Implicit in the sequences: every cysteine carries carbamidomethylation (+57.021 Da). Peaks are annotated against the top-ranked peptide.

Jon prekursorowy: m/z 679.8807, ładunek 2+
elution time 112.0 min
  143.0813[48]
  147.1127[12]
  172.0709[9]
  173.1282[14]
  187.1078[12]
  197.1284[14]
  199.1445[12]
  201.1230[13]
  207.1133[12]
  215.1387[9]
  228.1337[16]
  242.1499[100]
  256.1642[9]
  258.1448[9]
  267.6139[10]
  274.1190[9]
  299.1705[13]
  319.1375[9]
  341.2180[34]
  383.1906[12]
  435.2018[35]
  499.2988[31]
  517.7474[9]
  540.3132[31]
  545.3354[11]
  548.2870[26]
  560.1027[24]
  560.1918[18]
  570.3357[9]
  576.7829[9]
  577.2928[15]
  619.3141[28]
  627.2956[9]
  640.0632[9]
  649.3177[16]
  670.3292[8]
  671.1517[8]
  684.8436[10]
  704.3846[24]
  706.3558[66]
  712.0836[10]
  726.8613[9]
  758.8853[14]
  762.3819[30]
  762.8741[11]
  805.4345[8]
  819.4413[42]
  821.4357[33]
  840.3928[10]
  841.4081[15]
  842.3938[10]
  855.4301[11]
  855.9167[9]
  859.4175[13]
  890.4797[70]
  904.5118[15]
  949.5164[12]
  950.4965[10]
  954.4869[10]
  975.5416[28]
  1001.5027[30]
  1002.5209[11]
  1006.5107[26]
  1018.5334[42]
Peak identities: b2 242.1499, y8 890.4797, y6 706.3558, b1 143.0813, y7 819.4413, y9 1018.5334, y3 435.2018, b3 341.2180, b5 540.3132, y9-NH3 1001.5027, y4 548.2870, VQ internal 228.1337, IS-CO internal 173.1282, VQA internal 299.1705, IS internal 201.1230, VV internal 199.1445, y1 147.1127, y2-NH3 258.1448
Peptide call: (carb)-VVVQAISALCQK [high]
Molecular formula: C58H103N17O18S | Theoretical neutral mass: 1357.7388 Da | Cleavages seen: 9 of 11 | Measured neutral mass: 1357.747 Da

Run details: Organism(s): Homo sapiens. Which fragmentation method? HCD.